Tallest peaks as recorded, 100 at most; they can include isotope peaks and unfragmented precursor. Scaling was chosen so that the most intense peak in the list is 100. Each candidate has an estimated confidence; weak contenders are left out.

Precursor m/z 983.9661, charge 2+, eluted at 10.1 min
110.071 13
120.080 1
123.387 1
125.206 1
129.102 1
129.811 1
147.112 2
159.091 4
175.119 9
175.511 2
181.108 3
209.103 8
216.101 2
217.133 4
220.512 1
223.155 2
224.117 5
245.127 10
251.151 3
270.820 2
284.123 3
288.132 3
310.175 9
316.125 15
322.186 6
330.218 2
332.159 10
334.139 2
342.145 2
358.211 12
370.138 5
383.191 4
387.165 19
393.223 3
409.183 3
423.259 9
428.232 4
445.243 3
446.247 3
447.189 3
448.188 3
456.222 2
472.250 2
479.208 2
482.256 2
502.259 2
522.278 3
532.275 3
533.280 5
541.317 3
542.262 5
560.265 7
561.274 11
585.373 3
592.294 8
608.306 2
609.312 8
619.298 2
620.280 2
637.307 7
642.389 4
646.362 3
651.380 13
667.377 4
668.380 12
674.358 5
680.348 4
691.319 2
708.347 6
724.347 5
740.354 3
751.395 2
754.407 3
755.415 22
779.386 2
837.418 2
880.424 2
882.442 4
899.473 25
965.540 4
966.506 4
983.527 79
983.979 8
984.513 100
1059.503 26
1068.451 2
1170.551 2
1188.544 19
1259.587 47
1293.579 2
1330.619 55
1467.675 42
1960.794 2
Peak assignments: 175.119 y1, 585.373 y5, 642.389 y6, 899.473 y8, 1059.503 y9, 1188.544 y10, 1259.587 y11, 1330.619 y12, 1467.675 y13, 316.125 b2, 387.165 b3, 637.307 b5, 708.347 b6, 779.386 b7, 1068.451 b9, 882.442 y8-NH3, 619.298 b5-H2O, 288.132 a2, 609.312 a5, 680.348 a6, 181.108 int HA-CO, 209.103 int HA, 223.155 int LH-CO, 251.151 int LH, 322.186 int ALH, 393.223 int ALHA, 409.183 int HAAE, 110.071 imm H, 159.091 imm W
Top hit: WEALHAAEC[Carbamidomethyl]PC[Carbamidomethyl]GPSLIR 99%
Modified residues: carbamidomethylation on C9 and carbamidomethylation on C11 | Calculated mass: 1965.9189 Da | Mass error: -0.7 ppm | Share of listed intensity explained: 44% | Backbone bonds with an ion: 11 of 16 | Neutral mass: 1965.918 Da

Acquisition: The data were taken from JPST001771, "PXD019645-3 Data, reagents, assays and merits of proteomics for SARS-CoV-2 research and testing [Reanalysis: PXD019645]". Protease: trypsin. Instrument for these spectra: Orbitrap Fusion Lumos.